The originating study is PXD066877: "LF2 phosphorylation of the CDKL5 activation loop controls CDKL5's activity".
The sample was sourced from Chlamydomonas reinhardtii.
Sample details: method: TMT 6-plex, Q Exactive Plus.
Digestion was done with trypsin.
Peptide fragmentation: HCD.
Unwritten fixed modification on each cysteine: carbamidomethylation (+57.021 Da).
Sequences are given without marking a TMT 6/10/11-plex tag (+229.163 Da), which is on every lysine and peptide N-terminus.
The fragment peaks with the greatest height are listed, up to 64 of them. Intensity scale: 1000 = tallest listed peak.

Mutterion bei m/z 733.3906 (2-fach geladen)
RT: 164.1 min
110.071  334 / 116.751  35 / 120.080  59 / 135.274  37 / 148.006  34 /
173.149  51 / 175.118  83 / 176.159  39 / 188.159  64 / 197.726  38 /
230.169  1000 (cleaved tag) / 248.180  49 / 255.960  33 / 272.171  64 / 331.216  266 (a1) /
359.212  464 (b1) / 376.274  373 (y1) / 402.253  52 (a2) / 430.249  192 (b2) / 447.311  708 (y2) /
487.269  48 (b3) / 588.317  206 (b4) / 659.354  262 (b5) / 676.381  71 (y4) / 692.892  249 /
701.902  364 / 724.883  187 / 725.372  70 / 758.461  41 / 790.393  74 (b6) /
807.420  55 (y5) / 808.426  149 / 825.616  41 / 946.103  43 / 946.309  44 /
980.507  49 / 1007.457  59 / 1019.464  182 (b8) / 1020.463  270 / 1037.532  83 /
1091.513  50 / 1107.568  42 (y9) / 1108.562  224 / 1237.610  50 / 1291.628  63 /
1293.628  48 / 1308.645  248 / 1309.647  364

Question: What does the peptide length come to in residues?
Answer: Its length is 10 residues.

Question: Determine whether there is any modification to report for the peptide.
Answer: No, nothing to report.

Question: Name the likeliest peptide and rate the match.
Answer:
- EAGTAMNDAK (confidence 0.99)

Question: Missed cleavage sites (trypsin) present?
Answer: Missed cleavages: none.

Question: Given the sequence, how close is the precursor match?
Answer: With a calculated m/z of 733.3897, the error comes to +1.2 ppm.

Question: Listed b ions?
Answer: b1, b2, b3, b4, b5, b6 and b8.

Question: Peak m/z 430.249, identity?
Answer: m/z 430.249 is b2: the first 2 residues (EA), charge 1+.